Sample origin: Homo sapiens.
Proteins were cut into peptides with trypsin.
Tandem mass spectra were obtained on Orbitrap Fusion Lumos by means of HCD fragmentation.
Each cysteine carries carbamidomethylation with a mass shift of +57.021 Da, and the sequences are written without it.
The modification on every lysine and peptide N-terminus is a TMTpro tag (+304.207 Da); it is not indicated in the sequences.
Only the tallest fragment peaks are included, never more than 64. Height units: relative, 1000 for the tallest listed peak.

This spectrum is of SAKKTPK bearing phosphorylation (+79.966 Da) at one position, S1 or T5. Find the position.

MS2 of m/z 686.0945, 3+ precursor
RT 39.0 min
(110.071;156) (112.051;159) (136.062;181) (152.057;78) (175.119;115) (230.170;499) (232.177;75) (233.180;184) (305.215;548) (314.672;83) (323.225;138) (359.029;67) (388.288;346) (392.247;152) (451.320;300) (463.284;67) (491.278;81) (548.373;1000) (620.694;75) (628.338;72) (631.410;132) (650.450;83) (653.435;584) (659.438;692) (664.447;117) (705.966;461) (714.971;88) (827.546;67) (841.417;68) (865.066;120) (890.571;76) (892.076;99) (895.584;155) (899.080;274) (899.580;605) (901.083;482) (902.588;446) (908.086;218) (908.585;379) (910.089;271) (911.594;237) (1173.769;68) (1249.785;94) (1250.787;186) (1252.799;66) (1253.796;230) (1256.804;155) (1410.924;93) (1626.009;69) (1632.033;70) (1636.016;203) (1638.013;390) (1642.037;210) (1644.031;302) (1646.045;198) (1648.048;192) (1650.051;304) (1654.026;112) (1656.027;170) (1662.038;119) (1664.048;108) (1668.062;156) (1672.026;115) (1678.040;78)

Putting the modification on T5 matches b1 at 392.247, b4++ at 664.447 and b3 at 895.584; putting it on S1 does not. The modification is placed on T5, which gives SAKKT[Phospho]PK.

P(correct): 99%
Identified fragments:
548.373 → y2
653.435 → p-H3PO4+++
305.215 → whole tag
705.966 → b5-H3PO4++
451.320 → y1
895.584 → b3
392.247 → b1
631.410 → y3-H3PO4
664.447 → b4++
1410.924 → b5-H3PO4
463.284 → b2